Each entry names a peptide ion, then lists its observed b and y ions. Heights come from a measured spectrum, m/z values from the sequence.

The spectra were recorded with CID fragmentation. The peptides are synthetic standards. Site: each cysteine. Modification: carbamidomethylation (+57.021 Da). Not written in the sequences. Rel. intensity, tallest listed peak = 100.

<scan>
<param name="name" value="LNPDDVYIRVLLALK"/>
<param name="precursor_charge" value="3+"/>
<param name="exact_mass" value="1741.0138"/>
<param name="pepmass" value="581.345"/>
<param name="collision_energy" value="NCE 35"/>
<mz>166.121 228.134 260.197 279.205 325.187 331.234 406.789 440.214 444.318 463.331 543.783 544.863 555.241 557.402 593.317 594.397 649.859 651.911 654.309 656.471 706.401 709.424 741.919 757.951 798.461 812.572 814.972 817.373 925.656 930.457 1185.626 1482.832</mz>
<abundance>1 13 1 1 1 1 1 1 1 1 4 2 1 1 1 1 1 3 1 1 1 2 1 100 1 1 4 1 1 1 1 1</abundance>
<ion>"y3^2+" "b2" "y2" "y5^2+" "b3" "y3" "y7^2+" "b4" "y4" "y8^2+" "b9^2+" "y9^2+" "b5" "y5" "b10^2+" "y10^2+" "b11^2+" "y11^2+" "b6" "y6" "b12^2+" "y12^2+" "b13^2+" "y13^2+" "b14^2+" "y7" "y14^2+" "b7" "y8" "b8" "b10" "b13"</ion>
</scan>

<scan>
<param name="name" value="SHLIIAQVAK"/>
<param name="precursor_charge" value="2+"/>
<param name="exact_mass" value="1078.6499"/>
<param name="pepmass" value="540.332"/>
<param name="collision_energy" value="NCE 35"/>
<mz>218.150 225.098 282.679 315.203 317.218 318.197 338.182 371.745 382.227 428.287 431.761 445.277 451.266 467.279 496.816 516.314 564.350 629.398 635.388 742.482 763.446 855.566 862.515 933.552 992.625</mz>
<abundance>3 61 1 1 3 1 65 1 1 1 2 6 25 1 13 22 10 50 6 85 5 100 7 7 1</abundance>
<ion>"y2" "b2" "b5^2+" "y6^2+" "y3" "b6^2+" "b3" "y7^2+" "b7^2+" "y8^2+" "b8^2+" "y4" "b4" "b9^2+" "y9^2+" "y5" "b5" "y6" "b6" "y7" "b7" "y8" "b8" "b9" "y9"</ion>
</scan>

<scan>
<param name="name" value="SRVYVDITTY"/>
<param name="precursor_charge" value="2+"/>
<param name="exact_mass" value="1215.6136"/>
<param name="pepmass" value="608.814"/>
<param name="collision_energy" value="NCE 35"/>
<mz>182.081 244.140 283.129 303.174 343.209 384.177 417.229 467.753 497.261 506.272 518.277 605.341 711.356 720.367 833.452 874.419 934.499 973.488 1035.547</mz>
<abundance>14 2 47 1 2 43 4 7 4 11 52 1 5 14 100 2 83 3 56</abundance>
<ion>"y1" "b2" "y2" "b5^2+" "b3" "y3" "b7^2+" "b8^2+" "y4" "b4" "b9^2+" "b5" "y6" "b6" "b7" "y7" "b8" "y8" "b9"</ion>
</scan>

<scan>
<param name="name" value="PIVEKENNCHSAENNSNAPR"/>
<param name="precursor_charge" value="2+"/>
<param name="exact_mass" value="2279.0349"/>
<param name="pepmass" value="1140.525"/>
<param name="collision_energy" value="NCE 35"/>
<mz>439.255 544.284 567.350 658.327 696.393 754.844 772.370 792.832 810.436 811.865 857.353 901.412 921.401 924.479 969.424 972.449 985.922 1004.943 1059.481 1084.509 1091.998 1196.540 1221.568 1308.600 1356.571 1379.637 1470.614 1508.680 1622.723 1736.766 1841.794</mz>
<abundance>11 18 7 19 13 2 55 6 17 8 5 20 28 9 4 67 22 2 100 26 15 79 31 42 36 16 36 29 11 2 6</abundance>
<ion>"b4" "y5" "b5" "y6" "b6" "b13^2+" "y7" "y14^2+" "b7" "b14^2+" "y15^2+" "y8" "y16^2+" "b8" "b17^2+" "y9" "y17^2+" "b18^2+" "y10" "b9" "y19^2+" "y11" "b10" "b11" "y12" "b12" "y13" "b13" "b14" "b15" "y16"</ion>
</scan>

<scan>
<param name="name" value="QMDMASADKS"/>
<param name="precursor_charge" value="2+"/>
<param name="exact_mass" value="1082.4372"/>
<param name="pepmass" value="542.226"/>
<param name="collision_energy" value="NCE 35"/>
<mz>234.145 254.124 260.106 289.643 349.172 355.163 375.133 420.209 478.197 506.174 507.241 577.211 578.278 664.243 709.319 735.280 824.345 850.307 955.386 978.402</mz>
<abundance>27 2 10 1 87 3 7 28 10 17 100 9 75 4 27 19 54 33 4 3</abundance>
<ion>"y2" "y5^2+" "b2" "y6^2+" "y3" "y7^2+" "b3" "y4" "y9^2+" "b4" "y5" "b5" "y6" "b6" "y7" "b7" "y8" "b8" "y9" "b9"</ion>
</scan>